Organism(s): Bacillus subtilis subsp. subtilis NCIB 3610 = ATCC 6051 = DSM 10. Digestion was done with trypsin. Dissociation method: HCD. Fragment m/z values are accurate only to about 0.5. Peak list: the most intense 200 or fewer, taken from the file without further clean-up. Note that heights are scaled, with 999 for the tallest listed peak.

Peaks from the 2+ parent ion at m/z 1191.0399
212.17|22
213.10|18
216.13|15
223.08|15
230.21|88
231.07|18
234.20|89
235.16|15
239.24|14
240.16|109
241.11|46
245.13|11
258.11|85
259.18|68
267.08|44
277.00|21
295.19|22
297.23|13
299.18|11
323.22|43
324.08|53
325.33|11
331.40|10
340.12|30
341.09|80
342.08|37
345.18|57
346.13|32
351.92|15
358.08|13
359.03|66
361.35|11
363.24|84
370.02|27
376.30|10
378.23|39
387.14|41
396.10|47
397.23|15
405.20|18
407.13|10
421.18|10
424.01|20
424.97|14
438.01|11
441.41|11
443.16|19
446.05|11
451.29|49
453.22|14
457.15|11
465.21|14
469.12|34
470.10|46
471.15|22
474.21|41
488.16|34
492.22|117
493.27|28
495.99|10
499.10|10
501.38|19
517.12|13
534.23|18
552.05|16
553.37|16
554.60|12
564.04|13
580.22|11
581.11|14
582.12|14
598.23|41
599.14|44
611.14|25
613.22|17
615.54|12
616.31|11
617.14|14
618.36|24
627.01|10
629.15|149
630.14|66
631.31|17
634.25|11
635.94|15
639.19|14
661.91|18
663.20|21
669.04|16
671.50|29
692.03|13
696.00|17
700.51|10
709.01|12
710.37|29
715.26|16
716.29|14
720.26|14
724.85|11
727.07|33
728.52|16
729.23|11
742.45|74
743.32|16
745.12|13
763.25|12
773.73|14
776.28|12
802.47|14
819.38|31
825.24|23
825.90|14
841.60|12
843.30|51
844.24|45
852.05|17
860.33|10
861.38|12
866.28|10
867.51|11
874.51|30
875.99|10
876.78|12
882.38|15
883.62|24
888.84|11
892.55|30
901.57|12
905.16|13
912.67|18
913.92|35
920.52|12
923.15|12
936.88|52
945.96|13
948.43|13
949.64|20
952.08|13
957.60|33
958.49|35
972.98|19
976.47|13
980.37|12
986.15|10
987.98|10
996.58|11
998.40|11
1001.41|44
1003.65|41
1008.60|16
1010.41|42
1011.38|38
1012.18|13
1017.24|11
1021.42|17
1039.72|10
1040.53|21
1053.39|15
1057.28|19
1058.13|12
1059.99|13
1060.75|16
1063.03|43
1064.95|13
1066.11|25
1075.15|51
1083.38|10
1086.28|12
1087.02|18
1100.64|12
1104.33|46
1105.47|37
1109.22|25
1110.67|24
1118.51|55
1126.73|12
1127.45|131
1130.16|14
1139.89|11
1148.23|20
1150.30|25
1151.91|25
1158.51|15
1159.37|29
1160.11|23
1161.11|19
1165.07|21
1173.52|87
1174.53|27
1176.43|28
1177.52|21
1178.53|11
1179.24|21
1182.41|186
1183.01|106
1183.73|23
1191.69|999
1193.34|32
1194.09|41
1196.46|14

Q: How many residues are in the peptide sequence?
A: Number of residues: 19.

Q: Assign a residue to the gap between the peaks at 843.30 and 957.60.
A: The interval measures 114.30 and matches asparagine (N), residue mass 114.04.

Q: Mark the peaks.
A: 230.21 [a2], 234.20 [y2], 240.16 [b2-H2O], 258.11 [b2], 341.09 [b3-H2O], 359.03 [b3], 363.24 [y3], 469.12 [b4-H2O], 470.10 [b4-NH3], 492.22 [y4], 493.27 [y4 13C], 598.23 [b5-H2O], 599.14 [b5-NH3], 629.15 [y5], 630.14 [y5 13C], 742.45 [y6], 743.32 [y6 13C], 843.30 [y7], 892.55 [b7], 957.60 [y8], 1021.42 [b8-H2O], 1104.33 [y9], 1105.47 [y9 13C], 1158.51 [b9-H2O], 1176.43 [b9], 1177.52 [b9 13C], 1182.41 [parent-H2O++], 1183.01 [parent-NH3++]

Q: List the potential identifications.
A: EQTQEEFFHTFNTLHEESK, 99%

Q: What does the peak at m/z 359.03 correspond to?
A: Peak m/z 359.03 -> b3: the first 3 residues (EQT), charge 1+.